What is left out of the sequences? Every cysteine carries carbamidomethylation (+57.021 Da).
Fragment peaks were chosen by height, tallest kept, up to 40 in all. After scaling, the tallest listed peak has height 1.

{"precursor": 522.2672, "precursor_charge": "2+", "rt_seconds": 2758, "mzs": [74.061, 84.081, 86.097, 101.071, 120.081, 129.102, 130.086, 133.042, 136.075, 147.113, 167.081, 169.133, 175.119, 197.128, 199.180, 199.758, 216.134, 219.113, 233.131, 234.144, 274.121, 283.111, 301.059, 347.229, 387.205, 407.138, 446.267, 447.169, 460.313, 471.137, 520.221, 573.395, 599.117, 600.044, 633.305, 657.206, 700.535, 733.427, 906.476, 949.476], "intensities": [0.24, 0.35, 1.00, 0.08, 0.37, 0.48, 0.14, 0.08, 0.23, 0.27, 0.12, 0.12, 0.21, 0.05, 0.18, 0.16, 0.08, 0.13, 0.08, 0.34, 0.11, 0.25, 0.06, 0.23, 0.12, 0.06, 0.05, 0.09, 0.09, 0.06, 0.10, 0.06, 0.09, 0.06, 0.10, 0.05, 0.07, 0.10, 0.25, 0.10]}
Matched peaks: y1 at 147.113; y2 at 234.144; y3 at 347.229; y4 at 460.313; y5 at 573.395; y6 at 733.427; b3 at 471.137; y1-H2O at 129.102; y1-NH3 at 130.086; y2-H2O at 216.134; b3-CH4SO at 407.138; b4-CH4SO at 520.221; b5-CH4SO at 633.305; a2 at 283.111; CL internal at 274.121; CLI internal at 387.205; K-NH3 immonium at 84.081; L/I immonium at 86.097; C(cam) immonium at 133.042; Y immonium at 136.075
Peptide call: M[Oxidation]YCLILSK [0.99]
Modified residues: oxidation on M1
Monoisotopic mass: 1042.5191 Da
Bonds covered: 6 of 7
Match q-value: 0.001
Protein match: Glycos_transf_1 domain-containing protein (A0A5K4F0U1)
Residues: 1-8
Species: Schistosoma mansoni
Neutral mass: 1042.520 Da
Order taken from the database: M1-Y2

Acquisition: Sample: Schistosoma mansoni. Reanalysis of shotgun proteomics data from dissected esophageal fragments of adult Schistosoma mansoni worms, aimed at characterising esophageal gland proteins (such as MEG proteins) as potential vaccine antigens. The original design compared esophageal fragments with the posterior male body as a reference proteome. Conditions of this sample: material: esophageal fragment of adult worm; time: adult, 45 days after mouse infection. Proteolysis was carried out with trypsin. Which instrument? Q Exactive HF.